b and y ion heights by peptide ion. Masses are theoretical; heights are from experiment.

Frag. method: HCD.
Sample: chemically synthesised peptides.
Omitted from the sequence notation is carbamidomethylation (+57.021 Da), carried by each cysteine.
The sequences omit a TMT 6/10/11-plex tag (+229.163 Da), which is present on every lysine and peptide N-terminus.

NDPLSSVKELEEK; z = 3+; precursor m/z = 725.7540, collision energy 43
(344.213,250) b1;
(376.276,330) y1;
(459.240,1000) b2;
(505.318,150) y2;
(556.293,40) b3;
(617.376,40) y6^2+;
(634.361,110) y3;
(650.387,30) b8^2+;
(666.911,20) y7^2+;
(669.377,40) b4;
(710.427,30) y8^2+;
(714.909,50) b9^2+;
(747.445,90) y4;
(753.943,40) y9^2+;
(756.409,40) b5;
(771.451,10) b10^2+;
(810.485,10) y10^2+;
(835.972,20) b11^2+;
(843.441,40) b6;
(859.011,130) y11^2+;
(876.488,70) y5;
(916.524,20) y12^2+;
(1233.745,10) y6

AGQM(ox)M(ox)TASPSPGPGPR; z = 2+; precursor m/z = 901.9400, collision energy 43
(175.119,120) y1;
(272.172,170) y2;
(301.207,910) b1;
(329.193,40) y3;
(358.229,650) b2;
(426.246,320) y4;
(483.267,70) y5;
(486.287,1000) b3;
(580.320,660) y6;
(633.323,100) b4;
(667.352,90) y7;
(764.405,750) y8;
(851.437,320) y9;
(922.474,980) y10;
(1023.522,320) y11

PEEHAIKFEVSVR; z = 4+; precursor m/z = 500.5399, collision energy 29
(175.119,150) y1;
(361.687,1000) b4^2+;
(397.206,575) b5^2+;
(421.920,425) b7^3+;
(453.748,100) b6^2+;
(456.266,350) b2;
(460.288,175) y4;
(470.943,100) b8^3+;
(472.284,250) y10^3+;
(513.957,250) b9^3+;
(515.298,350) y11^3+;
(546.980,50) b10^3+;
(547.332,650) y7^2+;
(575.991,25) b11^3+;
(585.308,400) b3;
(589.330,75) y5;
(603.874,725) y8^2+;
(609.014,25) b12^3+;
(639.393,750) y9^2+;
(707.922,25) y10^2+;
(722.367,25) b4;
(736.399,125) y6

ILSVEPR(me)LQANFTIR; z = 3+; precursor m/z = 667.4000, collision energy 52
(175.119,890) y1;
(288.203,110) y2;
(343.254,1000) b1;
(389.251,90) y3;
(456.338,850) b2;
(536.319,70) y4;
(543.370,800) b3;
(576.371,20) b8^2+;
(615.359,40) y10^2+;
(640.400,60) b9^2+;
(642.439,140) b4;
(650.362,60) y5;
(721.399,110) y6;
(771.481,210) b5;
(849.458,100) y7;
(962.542,140) y8

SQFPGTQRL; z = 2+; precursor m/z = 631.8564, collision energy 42
(132.102,31) y1;
(288.203,77) y2;
(317.202,415) b1;
(336.195,15) y6^2+;
(416.262,62) y3;
(445.261,1000) b2;
(517.309,31) y4;
(566.309,123) b8^2+;
(574.331,46) y5;
(592.329,923) b3;
(671.383,354) y6;
(689.382,31) b4;
(746.403,261) b5;
(818.452,123) y7;
(847.451,123) b6;
(946.510,77) y8;
(975.510,92) b7